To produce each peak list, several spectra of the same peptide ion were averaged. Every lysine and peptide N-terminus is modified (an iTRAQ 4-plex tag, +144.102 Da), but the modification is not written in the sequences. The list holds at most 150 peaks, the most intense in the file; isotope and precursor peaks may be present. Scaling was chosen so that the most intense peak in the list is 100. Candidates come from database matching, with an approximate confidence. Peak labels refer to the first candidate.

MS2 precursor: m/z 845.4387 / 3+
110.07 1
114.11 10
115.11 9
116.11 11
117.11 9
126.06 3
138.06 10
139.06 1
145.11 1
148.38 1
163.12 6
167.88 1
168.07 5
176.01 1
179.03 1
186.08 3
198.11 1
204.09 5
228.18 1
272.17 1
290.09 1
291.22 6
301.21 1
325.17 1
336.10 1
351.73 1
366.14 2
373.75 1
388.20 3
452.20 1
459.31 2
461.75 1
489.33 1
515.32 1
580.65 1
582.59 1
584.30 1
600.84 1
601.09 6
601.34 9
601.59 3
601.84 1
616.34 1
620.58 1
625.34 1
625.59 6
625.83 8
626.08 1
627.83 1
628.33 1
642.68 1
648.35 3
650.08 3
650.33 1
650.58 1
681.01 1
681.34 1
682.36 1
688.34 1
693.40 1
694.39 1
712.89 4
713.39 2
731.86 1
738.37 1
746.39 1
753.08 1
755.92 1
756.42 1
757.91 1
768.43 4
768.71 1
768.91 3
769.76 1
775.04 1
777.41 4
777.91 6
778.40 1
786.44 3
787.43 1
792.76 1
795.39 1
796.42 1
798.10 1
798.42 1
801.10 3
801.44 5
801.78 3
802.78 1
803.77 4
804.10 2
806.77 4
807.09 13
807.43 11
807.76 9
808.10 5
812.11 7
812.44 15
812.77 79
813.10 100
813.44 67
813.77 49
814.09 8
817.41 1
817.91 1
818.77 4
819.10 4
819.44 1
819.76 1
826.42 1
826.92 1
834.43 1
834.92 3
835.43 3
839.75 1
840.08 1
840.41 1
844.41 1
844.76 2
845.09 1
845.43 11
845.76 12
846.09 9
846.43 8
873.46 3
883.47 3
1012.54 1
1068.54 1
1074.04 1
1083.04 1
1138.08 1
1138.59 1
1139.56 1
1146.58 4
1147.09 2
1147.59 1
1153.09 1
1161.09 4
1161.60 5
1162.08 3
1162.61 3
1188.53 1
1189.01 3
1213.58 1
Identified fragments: {"813.10": "p-H3PO4+++", "291.22": "y1+", "777.41": "b11-H3PO4++", "712.89": "y8++", "768.43": "y4+", "834.92": "b12-H3PO4++", "459.31": "b3+"}
Candidate: EANT[Phospho]ELEVKIRDWYQK (prob. 90%)
Share of listed intensity explained: 18%
Backbone bonds with an ion: 4 of 15
Stretches of unproven order: E1-N3, T4-V8, K9-D12, W13-Q15

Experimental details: The sample analysed here came from Mus musculus. Ion dissociation was performed by HCD. The fragment scans are low resolution (about ±0.5 m/z).